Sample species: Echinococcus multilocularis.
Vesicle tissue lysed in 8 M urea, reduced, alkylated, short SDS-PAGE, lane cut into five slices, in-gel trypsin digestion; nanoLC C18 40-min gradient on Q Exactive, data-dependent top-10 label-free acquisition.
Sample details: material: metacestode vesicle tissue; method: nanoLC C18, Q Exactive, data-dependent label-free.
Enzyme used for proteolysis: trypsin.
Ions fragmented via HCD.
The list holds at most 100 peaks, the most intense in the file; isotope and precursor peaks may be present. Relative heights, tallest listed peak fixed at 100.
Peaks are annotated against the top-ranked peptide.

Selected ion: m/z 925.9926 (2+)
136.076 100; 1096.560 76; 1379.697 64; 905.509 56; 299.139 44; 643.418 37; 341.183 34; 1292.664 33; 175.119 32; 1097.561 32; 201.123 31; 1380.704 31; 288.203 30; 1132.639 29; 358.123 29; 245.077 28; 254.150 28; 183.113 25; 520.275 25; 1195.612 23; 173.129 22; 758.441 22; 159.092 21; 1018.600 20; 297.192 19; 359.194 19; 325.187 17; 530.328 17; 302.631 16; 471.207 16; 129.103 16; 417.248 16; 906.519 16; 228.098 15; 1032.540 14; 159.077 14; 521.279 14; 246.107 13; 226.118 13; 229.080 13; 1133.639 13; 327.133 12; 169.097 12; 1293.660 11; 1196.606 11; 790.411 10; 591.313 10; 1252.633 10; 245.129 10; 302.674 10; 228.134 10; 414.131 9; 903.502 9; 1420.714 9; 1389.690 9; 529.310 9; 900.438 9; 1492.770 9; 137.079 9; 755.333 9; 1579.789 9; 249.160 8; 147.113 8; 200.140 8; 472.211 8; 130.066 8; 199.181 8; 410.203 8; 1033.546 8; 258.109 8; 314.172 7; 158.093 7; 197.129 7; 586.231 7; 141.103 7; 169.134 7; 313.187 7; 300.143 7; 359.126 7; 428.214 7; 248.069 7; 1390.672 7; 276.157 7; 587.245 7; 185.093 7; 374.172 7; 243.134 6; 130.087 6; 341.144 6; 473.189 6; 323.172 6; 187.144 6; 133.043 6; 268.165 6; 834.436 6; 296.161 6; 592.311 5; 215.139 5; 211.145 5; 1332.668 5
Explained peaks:
133.043  C(cam) immonium
158.093  y1-NH3
173.129  a2
175.119  y1
183.113  b2-H2O
201.123  b2
228.098  int SAS-H2O
246.107  int SAS
254.150  b3-H2O
288.203  y2
341.183  b4-H2O
359.194  b4
417.248  y3
530.328  y4
643.418  y5
758.441  y6
790.411  y13 2+
905.509  y7
906.519  y7 13C
1018.600  y8
1132.639  y9
1133.639  y9 13C
1292.664  y10
1293.660  y10 13C
1379.697  y11
1380.704  y11 13C
1492.770  y12
1579.789  y13
Candidate: ISASLSC(+57.02)NIFDLLELR
Assignment confidence: probable, 90%
Modifications: carbamidomethylation on C7
Formula: C81H135N21O26S
Monoisotopic mass: 1849.9608 Da
Matched intensity: 41%
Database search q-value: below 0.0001
Protein match: DnaJ subfamily C 1 (EmuJ_000683700, A0A068YAK1)
Protein's organism: Echinococcus multilocularis